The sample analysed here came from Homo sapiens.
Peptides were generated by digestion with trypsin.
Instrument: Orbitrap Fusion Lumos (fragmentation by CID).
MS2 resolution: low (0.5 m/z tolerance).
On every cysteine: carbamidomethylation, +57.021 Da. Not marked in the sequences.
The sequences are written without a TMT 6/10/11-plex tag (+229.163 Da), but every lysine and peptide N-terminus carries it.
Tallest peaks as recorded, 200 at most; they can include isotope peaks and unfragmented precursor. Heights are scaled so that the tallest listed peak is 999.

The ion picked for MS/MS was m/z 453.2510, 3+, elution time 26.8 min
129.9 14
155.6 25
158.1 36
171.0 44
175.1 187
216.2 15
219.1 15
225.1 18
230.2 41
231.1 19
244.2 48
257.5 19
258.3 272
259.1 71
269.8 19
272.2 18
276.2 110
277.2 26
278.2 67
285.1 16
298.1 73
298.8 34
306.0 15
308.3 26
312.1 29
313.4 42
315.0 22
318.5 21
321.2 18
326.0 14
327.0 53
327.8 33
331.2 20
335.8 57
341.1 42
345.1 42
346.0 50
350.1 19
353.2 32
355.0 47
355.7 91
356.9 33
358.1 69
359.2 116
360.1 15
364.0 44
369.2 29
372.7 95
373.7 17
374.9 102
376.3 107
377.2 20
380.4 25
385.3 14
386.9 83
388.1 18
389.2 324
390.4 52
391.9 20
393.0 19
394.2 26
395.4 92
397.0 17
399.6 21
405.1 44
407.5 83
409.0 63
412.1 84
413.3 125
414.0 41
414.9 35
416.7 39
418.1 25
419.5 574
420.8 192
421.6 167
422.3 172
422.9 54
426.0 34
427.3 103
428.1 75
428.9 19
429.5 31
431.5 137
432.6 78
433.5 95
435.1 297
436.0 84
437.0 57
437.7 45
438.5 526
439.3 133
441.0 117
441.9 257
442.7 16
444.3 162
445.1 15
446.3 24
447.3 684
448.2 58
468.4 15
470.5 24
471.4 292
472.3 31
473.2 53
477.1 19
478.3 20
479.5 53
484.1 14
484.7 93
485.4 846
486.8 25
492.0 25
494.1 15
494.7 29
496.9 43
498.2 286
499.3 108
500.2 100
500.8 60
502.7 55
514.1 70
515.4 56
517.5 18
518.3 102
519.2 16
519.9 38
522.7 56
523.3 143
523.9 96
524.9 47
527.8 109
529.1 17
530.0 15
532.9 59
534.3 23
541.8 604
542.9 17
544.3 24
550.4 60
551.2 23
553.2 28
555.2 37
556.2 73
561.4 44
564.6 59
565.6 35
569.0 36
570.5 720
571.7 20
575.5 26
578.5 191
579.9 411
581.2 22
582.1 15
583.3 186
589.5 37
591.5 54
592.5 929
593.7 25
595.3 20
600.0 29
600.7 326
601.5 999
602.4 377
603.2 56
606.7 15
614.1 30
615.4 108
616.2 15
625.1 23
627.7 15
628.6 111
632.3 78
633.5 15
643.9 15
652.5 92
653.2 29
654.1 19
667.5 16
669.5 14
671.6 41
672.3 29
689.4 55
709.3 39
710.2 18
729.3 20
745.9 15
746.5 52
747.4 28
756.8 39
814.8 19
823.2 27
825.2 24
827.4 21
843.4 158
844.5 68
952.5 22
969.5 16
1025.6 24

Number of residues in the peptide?
10 residues long.

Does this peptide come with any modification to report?
No reportable modification.

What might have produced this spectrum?
ERPGGNEITR
How sure: 99%

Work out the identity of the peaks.
592.5 -> b9(2+) | 485.4 -> b7(2+) | 447.3 -> prec-18(3+) | 541.8 -> b8(2+) | 389.2 -> y3 | 498.2 -> b2-17 | 258.3 -> b2(2+) or y2-18 | 420.8 -> b6(2+) | 175.1 -> y1 | 583.3 -> b9-18(2+) | 422.3 -> y8(2+) | 843.4 -> y8 | 359.2 -> b1 | 276.2 -> y2 | 499.3 -> b2-17 M+1 | 518.3 -> y4 | 632.3 -> y5 | 844.5 -> y8 M+1 | 515.4 -> b2 | 689.4 -> y6 | 519.2 -> y4 M+1 | 360.1 -> b1 M+1

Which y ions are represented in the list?
y1, y2, y3, y4, y5, y6 and y8.

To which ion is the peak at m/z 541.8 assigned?
The signal at m/z 541.8 corresponds to b8(2+), namely the first 8 residues (ERPGGNEI), charge 2+.

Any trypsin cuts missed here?
Count: 0.